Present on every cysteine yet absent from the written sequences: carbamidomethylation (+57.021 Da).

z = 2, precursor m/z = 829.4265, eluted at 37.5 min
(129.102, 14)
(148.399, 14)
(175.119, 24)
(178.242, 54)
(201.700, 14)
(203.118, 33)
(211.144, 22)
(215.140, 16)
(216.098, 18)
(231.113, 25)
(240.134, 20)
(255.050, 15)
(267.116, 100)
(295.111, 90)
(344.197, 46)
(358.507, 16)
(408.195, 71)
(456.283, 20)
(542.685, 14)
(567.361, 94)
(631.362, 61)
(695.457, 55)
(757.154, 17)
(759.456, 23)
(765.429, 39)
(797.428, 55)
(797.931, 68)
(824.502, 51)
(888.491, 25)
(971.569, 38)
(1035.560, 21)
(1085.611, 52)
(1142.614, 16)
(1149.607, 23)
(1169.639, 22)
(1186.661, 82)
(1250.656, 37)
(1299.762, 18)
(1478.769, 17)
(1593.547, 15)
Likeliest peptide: M[Oxidation]FLTNFEKPIVM[Oxidation]R
ID confidence: almost certain
Runners-up: none close
PTMs: oxidation on M1 and oxidation on M12; Chemical formula: C75H120N18O20S2; Precursor error: +1.0 ppm; Intensity explained: 72%; Neutral mass: 1656.838 Da; Residues whose order the peaks leave open: M1-F2, P9-M12
Fragment matches: y1 175.119 | b2-CH4SO 231.113 | a2 267.116 | b2 295.111 | b3-CH4SO 344.197 | b3 408.195 | y5-CH4SO 567.361 | y5 631.362 | y6-CH4SO 695.457 | y6 759.456 | p-CH4SO²⁺ 797.428 | p-CH4SO²⁺ 13C 797.931 | y7-CH4SO 824.502 | y7 888.491 | y8-CH4SO 971.569 | y8 1035.560 | y9-CH4SO 1085.611 | y9 1149.607 | y10-CH4SO 1186.661 | y10 1250.656

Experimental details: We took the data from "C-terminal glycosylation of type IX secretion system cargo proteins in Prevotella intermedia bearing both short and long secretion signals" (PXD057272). Derived from Prevotella intermedia ATCC 25611 = DSM 20706. Conditions of this sample: strain: ATCC 25611; medium: brain-heart infusion and tryptic soy broth with hemin, vitamin K and cysteine; time: 24 h growth. The proteins had been digested by trypsin. Spectra from Orbitrap Fusion Lumos.